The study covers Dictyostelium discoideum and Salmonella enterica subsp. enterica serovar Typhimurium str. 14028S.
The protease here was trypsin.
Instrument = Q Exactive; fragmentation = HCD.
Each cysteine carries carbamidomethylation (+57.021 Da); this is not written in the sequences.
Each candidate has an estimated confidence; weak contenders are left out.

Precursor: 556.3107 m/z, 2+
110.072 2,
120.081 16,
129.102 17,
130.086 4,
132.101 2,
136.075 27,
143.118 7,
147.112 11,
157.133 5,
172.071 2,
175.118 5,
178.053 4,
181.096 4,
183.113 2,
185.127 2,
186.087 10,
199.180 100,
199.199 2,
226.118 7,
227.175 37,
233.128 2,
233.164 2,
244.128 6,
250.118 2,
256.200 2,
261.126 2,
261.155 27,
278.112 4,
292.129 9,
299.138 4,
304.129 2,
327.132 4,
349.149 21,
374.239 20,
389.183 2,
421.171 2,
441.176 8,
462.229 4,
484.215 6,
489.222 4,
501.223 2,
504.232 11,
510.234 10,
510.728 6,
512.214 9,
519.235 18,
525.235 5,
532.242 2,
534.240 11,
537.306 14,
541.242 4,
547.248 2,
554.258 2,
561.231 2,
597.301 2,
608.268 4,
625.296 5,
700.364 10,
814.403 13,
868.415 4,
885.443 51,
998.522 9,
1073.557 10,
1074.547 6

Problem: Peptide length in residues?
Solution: Peptide length = 9 residues.

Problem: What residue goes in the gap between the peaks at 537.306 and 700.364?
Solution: Taking the difference yields 163.058, in agreement with tyrosine (Y), residue mass 163.063.

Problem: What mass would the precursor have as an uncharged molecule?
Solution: Mass (neutral) 1110.607 Da, computed as (m/z − 1.00728) × 2.

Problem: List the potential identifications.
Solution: LLANYYLNK (confident)

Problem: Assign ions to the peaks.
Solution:
y1-H2O 129.102
y1-NH3 130.086
imm Y 136.075
y1 147.112
LA-CO internal 157.133
LA internal 185.127
AN internal 186.087
a2 199.180
b2 227.175
y2-NH3 244.128
NY-CO internal 250.118
y2 261.155
NY internal 278.112
YY-CO internal 299.138
YY internal 327.132
ANY internal 349.149
y3 374.239
NYY internal 441.176
ANYY internal 512.214
y4 537.306
NYYL internal 554.258
y5 700.364
y6 814.403
y7-NH3 868.415
y7 885.443
y8 998.522

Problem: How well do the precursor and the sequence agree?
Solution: The error is -0.4 ppm, given a calculated m/z of 556.3109.

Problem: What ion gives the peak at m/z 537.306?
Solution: Ion: y4. m/z: 537.306. Corresponds to the last 4 residues (YLNK), charge 1+.

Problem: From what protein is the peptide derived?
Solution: WD40 repeat-containing protein (DDB_G0293070, Q54CB5, Dictyostelium discoideum), residues 1351 to 1359.